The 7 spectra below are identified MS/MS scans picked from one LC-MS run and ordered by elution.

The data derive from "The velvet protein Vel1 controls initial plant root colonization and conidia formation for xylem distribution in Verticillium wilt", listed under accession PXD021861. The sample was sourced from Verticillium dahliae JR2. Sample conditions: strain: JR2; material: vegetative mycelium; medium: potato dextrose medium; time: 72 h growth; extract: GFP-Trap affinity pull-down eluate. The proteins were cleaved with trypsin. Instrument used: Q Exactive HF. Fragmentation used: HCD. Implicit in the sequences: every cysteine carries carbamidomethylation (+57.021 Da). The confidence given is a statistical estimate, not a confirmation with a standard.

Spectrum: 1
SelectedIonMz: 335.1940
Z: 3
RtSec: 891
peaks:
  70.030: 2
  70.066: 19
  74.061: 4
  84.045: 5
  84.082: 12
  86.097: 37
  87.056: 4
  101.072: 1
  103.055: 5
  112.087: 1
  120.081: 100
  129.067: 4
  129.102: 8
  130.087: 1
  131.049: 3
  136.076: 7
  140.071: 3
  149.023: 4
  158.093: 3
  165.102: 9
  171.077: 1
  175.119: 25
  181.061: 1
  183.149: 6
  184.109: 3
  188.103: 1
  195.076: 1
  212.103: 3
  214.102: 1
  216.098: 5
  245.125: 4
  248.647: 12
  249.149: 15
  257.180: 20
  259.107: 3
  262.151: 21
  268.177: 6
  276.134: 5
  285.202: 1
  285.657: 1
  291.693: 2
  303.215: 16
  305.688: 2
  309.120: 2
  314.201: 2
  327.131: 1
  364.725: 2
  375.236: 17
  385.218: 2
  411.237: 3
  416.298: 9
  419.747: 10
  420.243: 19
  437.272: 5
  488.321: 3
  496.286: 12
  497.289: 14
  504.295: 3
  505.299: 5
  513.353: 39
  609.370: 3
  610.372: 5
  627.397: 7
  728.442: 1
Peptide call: FQTNPIKR
Match confidence: 0.99
Modifications: none | Precursor mass error: -0.9 ppm | Intensity explained: 66%
Fragment matches:
70.066  P immonium
74.061  T immonium
84.045  Q-17 immonium
84.082  K-17 immonium
86.097  L/I immonium
87.056  N immonium
101.072  Q immonium
112.087  R-17 immonium
120.081  F immonium
158.093  y1-17
175.119  y1
184.109  internal-NP-28
188.103  internal-TN-28
212.103  internal-NP
216.098  internal-TN
257.180  y4^2
259.107  b2-17
276.134  b2
285.202  y2-18
303.215  y2
305.688  y5-17^2
314.201  y5^2
364.725  y6^2
416.298  y3
419.747  y7-18^2
420.243  y7-17^2
513.353  y4
610.372  y5-17
627.397  y5
728.442  y6

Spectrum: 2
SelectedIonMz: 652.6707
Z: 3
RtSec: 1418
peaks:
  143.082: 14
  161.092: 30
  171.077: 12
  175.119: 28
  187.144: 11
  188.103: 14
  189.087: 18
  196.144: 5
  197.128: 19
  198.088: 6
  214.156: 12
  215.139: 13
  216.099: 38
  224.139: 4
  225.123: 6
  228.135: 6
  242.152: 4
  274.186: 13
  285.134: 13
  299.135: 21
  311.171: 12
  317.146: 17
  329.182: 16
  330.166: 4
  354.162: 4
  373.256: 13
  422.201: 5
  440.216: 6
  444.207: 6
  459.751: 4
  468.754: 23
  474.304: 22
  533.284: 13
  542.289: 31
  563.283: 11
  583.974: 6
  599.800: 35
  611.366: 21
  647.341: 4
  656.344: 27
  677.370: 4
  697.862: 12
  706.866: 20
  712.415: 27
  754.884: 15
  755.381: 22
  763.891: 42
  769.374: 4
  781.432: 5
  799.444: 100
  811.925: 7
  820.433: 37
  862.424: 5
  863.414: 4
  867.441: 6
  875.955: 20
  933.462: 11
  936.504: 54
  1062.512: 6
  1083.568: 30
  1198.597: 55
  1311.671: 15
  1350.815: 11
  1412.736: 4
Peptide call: TSQLNTIDFHSTHTVVR
Match confidence: 0.99
Modifications: none | Precursor mass error: +2.1 ppm | Intensity explained: 90% | Taxon: Verticillium dahliae
Fragment matches:
161.092  a2
171.077  b2-18
175.119  y1
187.144  internal-TI-28
188.103  internal-SQ-28
189.087  b2
197.128  internal-TI-18
198.088  internal-SQ-18
214.156  internal-QL-28
215.139  internal-TI
216.099  internal-SQ
228.135  internal-LN
242.152  internal-QL
274.186  y2
285.134  internal-FH
299.135  b3-18
311.171  internal-SQL-18
317.146  b3
329.182  internal-SQL
330.166  internal-TID
373.256  y3
444.207  internal-NTID
459.751  y8-18^2
468.754  y8^2
474.304  y4
533.284  y9-18^2
542.289  y9^2
599.800  y10^2
611.366  y5
647.341  y11-18^2
656.344  y11^2
697.862  y12-18^2
706.866  y12^2
712.415  y6
754.884  y13-18^2
755.381  y13-17^2
763.891  y13^2
781.432  y7-18
799.444  y7
811.925  y14-17^2
820.433  y14^2
875.955  y15-17^2
936.504  y8
1083.568  y9
1198.597  y10
1311.671  y11
1412.736  y12

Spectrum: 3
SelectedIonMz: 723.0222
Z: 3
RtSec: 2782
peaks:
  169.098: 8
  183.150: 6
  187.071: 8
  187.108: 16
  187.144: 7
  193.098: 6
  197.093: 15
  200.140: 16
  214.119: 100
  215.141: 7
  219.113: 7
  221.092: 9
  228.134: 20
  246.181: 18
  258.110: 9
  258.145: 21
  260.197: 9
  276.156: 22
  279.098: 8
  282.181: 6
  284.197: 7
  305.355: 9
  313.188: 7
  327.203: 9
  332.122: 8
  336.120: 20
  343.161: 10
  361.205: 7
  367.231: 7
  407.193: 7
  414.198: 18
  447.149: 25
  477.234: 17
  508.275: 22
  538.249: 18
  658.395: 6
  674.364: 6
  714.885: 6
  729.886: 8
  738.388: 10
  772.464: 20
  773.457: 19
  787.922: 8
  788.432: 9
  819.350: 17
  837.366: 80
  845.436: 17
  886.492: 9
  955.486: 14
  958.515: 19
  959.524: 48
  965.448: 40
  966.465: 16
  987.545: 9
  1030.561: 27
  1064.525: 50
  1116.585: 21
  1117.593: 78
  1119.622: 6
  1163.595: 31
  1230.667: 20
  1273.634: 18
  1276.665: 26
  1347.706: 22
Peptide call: GAEGYDVQALVVKPSDFDEK
Match confidence: 0.99
Modifications: none | Precursor mass error: -1.5 ppm | Intensity explained: 39%
Fragment matches:
258.110  b3
258.145  y2-18
276.156  y2
284.197  internal-ALV
313.188  internal-QAL
336.120  internal-GYD
343.161  internal-DVQ
414.198  internal-DVQA
538.249  y4
674.364  y12^2
729.886  y13-17^2
738.388  y13^2
787.922  y14^2
819.350  y7-18
837.366  y7
845.436  y15^2
955.486  y17^2
965.448  y8
1064.525  y9
1163.595  y10
1276.665  y11
1347.706  y12

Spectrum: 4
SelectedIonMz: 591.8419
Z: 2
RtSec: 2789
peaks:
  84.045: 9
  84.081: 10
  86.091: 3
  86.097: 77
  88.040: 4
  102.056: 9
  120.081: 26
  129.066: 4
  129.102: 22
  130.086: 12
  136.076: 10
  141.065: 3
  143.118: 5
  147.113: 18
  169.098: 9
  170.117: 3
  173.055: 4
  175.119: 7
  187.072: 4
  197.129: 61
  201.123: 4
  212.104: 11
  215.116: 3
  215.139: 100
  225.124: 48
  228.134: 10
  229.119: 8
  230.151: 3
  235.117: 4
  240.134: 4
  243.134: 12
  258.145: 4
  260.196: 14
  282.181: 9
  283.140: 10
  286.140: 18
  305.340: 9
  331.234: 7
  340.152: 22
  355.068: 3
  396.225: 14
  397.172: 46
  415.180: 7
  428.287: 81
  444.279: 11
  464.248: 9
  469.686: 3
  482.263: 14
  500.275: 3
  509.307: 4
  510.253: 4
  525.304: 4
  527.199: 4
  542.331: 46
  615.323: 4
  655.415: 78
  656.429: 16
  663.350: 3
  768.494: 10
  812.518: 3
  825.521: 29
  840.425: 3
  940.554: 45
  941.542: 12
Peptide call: ELDGLINPALK
Match confidence: 0.99
Modifications: none | Precursor mass error: +3.1 ppm | Intensity explained: 77%
Fragment matches:
84.045  E-18 immonium
84.081  K-17 immonium
86.097  L/I immonium
88.040  D immonium
102.056  a1
129.102  y1-18
130.086  y1-17
147.113  y1
169.098  internal-PA
173.055  internal-DG
201.123  internal-LD-28
212.104  internal-NP
215.139  a2
225.124  b2-18
228.134  internal-IN
229.119  internal-LD
243.134  b2
260.196  y2
282.181  internal-PAL
283.140  internal-NPA
286.140  internal-LDG
331.234  y3
340.152  b3-18
396.225  internal-INPA
397.172  b4-18
415.180  b4
428.287  y4
510.253  b5-18
525.304  y5-17
542.331  y5
655.415  y6
768.494  y7
825.521  y8
940.554  y9

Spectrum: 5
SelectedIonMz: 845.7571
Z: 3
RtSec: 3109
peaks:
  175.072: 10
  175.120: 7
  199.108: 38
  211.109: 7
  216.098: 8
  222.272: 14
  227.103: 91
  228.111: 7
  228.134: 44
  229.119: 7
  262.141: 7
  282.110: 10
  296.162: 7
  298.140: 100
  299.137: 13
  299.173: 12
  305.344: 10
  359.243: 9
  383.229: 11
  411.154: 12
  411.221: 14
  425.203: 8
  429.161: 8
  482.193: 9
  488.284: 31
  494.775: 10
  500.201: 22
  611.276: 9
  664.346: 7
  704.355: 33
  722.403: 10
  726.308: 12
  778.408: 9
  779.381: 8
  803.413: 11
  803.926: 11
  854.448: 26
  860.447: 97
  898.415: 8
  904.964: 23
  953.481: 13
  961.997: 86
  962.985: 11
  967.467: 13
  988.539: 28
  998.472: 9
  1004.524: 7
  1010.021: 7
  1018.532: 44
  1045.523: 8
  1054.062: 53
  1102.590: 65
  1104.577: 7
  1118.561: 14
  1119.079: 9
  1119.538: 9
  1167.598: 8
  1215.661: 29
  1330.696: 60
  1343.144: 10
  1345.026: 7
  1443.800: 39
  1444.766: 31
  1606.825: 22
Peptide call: DSPEAINTTYIDINKGVTDEIAR
Match confidence: 0.99
Modifications: none | Precursor mass error: -0.2 ppm | Intensity explained: 82%
Fragment matches:
175.072  a2
175.120  y1
199.108  internal-PE-28
216.098  internal-NT
227.103  internal-PE
228.134  internal-IN
229.119  internal-ID
282.110  b3-18
298.140  internal-PEA
299.173  internal-AIN
359.243  y3
411.154  b4-18
411.221  internal-PEAI
429.161  b4
482.193  b5-18
488.284  y4
494.775  y9^2
500.201  b5
704.355  y6
722.403  y13^2
778.408  y21^3
803.413  y7
803.926  y14^2
854.448  y15^2
860.447  y8
904.964  y16^2
953.481  y17-17^2
961.997  y17^2
988.539  y9
1010.021  y18-17^2
1018.532  y18^2
1045.523  y19-17^2
1054.062  y19^2
1102.590  y10
1118.561  y20^2
1215.661  y11
1330.696  y12
1443.800  y13
1606.825  y14

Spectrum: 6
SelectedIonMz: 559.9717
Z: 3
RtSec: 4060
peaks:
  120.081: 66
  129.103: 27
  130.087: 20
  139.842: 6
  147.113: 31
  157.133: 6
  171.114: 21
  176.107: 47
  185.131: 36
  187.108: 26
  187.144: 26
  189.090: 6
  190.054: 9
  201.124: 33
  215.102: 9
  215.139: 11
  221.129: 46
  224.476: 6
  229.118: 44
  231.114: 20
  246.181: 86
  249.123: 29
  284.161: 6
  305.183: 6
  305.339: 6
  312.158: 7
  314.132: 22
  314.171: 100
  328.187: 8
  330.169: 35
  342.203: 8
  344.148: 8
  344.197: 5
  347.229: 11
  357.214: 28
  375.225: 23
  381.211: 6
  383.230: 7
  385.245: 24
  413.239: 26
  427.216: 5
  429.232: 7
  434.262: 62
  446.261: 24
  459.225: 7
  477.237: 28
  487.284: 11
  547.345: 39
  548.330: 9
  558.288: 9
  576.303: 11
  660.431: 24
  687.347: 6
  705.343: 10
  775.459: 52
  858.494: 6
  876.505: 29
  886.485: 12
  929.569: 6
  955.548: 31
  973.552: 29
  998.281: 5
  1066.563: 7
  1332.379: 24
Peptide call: FTLDVEPTDLISTVK
Match confidence: 0.99
Modifications: none | Precursor mass error: +3.6 ppm | Intensity explained: 65%
Fragment matches:
120.081  F immonium
129.103  y1-18
130.087  y1-17
147.113  y1
187.108  internal-DV-28
187.144  internal-TL-28
201.124  internal-IS
215.102  internal-DV
215.139  internal-TL
221.129  a2
229.118  internal-LD
231.114  b2-18
246.181  y2
249.123  b2
312.158  internal-TLD-18
328.187  internal-LDV
330.169  internal-TLD
342.203  internal-DLI
344.148  internal-DVE
344.197  b3-18
347.229  y3
427.216  internal-VEPT
429.232  internal-TLDV
434.262  y4
459.225  b4-18
477.237  b4
487.284  y9^2
547.345  y5
558.288  b5-18
576.303  b5
660.431  y6
705.343  b6
775.459  y7
858.494  y8-18
876.505  y8
955.548  y9-18
973.552  y9

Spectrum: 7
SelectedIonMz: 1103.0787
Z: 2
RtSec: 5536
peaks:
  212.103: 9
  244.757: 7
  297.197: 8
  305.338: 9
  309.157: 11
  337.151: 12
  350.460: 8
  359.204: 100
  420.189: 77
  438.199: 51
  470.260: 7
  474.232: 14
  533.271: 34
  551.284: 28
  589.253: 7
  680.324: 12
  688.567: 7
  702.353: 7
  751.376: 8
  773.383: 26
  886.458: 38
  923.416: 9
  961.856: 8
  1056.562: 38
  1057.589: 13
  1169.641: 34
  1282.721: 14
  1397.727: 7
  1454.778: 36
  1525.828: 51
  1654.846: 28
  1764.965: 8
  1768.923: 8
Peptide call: [-17.0265]-QPGATLEAGDILGILALDDPSR
Match confidence: 0.99
Modifications: cyclisation to pyroglutamate on the N-terminus | Precursor mass error: +4.7 ppm | Intensity explained: 87%
Fragment matches:
309.157  a4
337.151  b4
359.204  y3
420.189  b5-18
438.199  b5
474.232  y4
533.271  b6-18
551.284  b6
589.253  y5
680.324  b7
702.353  y6
751.376  b8
773.383  y7
886.458  y8
923.416  b10
1056.562  y10
1169.641  y11
1282.721  y12
1454.778  y14
1525.828  y15
1654.846  y16